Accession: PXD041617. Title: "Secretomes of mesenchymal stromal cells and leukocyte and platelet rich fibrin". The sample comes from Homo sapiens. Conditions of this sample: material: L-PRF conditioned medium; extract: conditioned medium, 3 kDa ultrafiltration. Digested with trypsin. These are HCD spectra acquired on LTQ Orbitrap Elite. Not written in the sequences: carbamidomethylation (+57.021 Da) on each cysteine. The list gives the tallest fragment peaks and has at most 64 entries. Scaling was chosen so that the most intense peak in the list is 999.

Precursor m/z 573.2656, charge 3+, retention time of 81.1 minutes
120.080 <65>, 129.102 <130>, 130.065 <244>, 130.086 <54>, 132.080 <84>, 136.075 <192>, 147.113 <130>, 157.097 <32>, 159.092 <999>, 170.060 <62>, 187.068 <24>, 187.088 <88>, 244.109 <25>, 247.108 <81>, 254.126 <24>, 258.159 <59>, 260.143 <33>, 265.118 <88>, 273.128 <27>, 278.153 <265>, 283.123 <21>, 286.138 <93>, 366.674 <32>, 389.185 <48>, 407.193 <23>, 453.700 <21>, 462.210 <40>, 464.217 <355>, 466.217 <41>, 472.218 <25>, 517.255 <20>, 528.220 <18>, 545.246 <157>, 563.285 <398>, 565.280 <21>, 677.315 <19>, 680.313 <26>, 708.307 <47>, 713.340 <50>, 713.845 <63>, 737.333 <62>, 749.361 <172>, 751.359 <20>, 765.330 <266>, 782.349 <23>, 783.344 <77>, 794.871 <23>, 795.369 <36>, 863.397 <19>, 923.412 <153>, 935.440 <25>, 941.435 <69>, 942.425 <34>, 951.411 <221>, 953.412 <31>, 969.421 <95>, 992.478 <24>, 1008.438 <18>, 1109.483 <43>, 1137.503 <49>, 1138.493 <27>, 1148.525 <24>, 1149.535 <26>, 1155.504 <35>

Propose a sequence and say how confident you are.
EYNRYGWWVGEMK
How sure: confident

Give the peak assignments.
y1-H2O 129.102 | y1-NH3 130.086 | Y immonium 136.075 | y1 147.113 | int. VG 157.097 | W immonium 159.092 | int. GW 244.109 | y2-H2O 260.143 | a2 265.118 | b4-H2O++ 273.128 | y2 278.153 | int. VGE 286.138 | y6-NH3++ 366.674 | y3-H2O 389.185 | y3 407.193 | y4 464.217 | int. WVGE 472.218 | b4-H2O 545.246 | y5 563.285 | b5-H2O 708.307 | y11++ 713.340 | y11++ isotope 713.845 | y6 749.361 | b6-H2O 765.330 | b6 783.344 | y12++ 794.871 | y12++ isotope 795.369 | y7 935.440 | b7-H2O 951.411 | b7 969.421 | b8 1155.504

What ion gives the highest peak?
mz=159.092; ion=W immonium; description=the immonium ion of tryptophan

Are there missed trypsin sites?
After R4; 1 in total.

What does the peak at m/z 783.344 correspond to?
m/z 783.344 is assigned as b6, that is, the first 6 residues (EYNRYG), charge 1+.

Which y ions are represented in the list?
y1, y2, y3, y4, y5, y6, y7, y11 and y12.